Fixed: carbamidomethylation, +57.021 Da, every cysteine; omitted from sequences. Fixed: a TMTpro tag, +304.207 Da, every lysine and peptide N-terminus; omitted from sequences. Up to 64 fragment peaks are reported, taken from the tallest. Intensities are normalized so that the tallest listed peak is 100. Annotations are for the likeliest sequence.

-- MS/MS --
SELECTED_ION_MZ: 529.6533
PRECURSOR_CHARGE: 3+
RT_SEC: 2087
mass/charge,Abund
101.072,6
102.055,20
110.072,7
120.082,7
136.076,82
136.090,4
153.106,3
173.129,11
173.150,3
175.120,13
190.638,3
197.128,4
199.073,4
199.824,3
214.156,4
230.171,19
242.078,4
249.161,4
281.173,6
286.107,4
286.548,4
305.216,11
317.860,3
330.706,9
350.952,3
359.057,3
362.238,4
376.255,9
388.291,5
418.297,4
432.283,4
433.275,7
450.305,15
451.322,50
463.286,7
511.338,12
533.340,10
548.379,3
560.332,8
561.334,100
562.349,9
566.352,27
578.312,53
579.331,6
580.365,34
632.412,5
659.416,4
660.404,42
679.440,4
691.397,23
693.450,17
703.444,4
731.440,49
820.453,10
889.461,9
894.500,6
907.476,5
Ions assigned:
immonium Q: 101.072
immonium E: 102.055
immonium Y: 136.076
whole tag: 305.216
b1: 376.255
b2: 433.275
y1: 451.322
a3: 533.340
b3: 561.334
y2-H2O: 562.349
y2: 580.365
a4: 632.412
b4: 660.404
y3: 693.450
a5: 703.444
b5: 731.440
b6: 894.500
Candidates:
  AGQVAYLEK, high
Chemical formula: C60[13C]14H121N13[15N]4O20
Theoretical neutral mass: 1585.9325 Da
Precursor mass error: +3.5 ppm
Explained intensity: 58%
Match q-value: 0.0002
Order taken from the database: none

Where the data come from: The biological source of the sample is Mus musculus. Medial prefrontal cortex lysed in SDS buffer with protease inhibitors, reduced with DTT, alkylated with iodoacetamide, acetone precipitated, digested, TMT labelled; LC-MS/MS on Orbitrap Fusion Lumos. Experimental condition: material: medial prefrontal cortex. Protein cleavage by trypsin. The instrument was Orbitrap Fusion Lumos.